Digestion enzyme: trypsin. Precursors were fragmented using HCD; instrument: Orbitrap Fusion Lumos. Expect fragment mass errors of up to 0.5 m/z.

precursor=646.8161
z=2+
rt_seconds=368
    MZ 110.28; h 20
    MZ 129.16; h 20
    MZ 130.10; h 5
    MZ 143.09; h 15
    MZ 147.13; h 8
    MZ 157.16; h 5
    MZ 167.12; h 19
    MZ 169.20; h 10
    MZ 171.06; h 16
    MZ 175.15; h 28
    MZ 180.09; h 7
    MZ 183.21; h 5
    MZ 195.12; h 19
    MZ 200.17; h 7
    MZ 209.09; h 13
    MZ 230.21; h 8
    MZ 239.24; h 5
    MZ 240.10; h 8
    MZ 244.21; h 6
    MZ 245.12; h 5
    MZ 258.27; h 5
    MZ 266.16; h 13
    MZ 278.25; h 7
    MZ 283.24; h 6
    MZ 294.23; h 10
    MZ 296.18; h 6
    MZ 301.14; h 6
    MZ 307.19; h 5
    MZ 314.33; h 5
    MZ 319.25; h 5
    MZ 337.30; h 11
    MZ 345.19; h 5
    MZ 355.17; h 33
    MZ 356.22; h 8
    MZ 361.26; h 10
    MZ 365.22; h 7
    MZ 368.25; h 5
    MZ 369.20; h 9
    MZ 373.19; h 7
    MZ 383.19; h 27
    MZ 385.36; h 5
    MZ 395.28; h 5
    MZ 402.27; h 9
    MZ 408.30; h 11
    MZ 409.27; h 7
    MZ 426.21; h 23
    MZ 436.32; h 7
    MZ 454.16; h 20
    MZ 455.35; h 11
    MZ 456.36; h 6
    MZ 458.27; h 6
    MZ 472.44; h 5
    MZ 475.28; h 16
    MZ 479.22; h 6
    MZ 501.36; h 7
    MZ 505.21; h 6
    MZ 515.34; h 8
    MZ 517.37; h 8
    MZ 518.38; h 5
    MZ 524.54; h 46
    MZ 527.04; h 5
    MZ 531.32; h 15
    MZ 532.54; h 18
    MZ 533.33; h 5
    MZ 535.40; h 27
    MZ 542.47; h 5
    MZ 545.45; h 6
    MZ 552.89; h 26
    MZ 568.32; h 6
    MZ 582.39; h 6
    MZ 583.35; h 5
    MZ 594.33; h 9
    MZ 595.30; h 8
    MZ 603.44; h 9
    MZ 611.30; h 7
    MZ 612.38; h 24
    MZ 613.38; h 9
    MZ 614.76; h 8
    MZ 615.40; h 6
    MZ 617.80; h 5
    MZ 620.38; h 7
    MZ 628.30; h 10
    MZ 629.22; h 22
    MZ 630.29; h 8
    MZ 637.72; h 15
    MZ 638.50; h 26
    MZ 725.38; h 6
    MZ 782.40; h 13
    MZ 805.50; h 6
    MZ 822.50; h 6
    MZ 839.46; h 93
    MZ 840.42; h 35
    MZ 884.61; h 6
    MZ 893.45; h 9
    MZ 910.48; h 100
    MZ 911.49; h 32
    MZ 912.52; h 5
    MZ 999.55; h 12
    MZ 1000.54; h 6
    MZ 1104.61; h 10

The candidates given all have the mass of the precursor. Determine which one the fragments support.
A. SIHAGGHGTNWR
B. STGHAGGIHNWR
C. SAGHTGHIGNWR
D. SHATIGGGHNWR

It is B, STGHAGGIHNWR. Matching the b and y ions to the spectrum gives 7 for A, 17 for B, 9 for C and 7 for D.

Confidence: secure
Fragment ions:
157.16  y(1)-H2O
171.06  b(2)-H2O
175.15  y(1)
355.17  a(4)
361.26  y(2)
365.22  b(4)-H2O
383.19  b(4)
426.21  a(5)
436.32  b(5)-H2O
454.16  b(5)
458.27  y(3)-NH3
475.28  y(3)
524.54  y(9)(2+)
552.89  y(10)(2+)
568.32  b(7)
594.33  y(4)-H2O
603.44  y(11)(2+)
612.38  y(4)
613.38  y(4) isotope
637.72  p-H2O(2+)
725.38  y(5)
782.40  y(6)
822.50  y(7)-NH3
839.46  y(7)
840.42  y(7) isotope
893.45  y(8)-NH3
910.48  y(8)
911.49  y(8) isotope
1104.61  y(10)